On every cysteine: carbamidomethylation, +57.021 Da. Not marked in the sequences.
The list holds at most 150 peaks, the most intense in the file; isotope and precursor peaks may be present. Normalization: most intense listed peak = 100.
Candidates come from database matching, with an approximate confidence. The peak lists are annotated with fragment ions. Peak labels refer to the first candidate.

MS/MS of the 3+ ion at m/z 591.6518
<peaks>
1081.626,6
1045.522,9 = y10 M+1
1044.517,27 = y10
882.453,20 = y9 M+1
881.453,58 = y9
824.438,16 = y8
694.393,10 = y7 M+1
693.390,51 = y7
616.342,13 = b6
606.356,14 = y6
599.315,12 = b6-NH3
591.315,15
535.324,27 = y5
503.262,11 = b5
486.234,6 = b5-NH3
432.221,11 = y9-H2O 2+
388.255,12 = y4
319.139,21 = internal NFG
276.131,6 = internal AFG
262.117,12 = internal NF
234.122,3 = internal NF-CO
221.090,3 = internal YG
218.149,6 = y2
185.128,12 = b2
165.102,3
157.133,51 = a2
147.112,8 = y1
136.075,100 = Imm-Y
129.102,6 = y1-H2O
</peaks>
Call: AINFGLIYGMSAFGLAK (0.99)
Mods: none; Formula: C84H129N19O21S; Precursor error: +0.3 ppm; Matched intensity: 96%; Residues whose order the peaks leave open: A1-I2, N3-G5, G14-L15

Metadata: The sample comes from Pseudomonas putida KT2440. Digestion was done with trypsin. Instrument of acquisition: LTQ Orbitrap XL.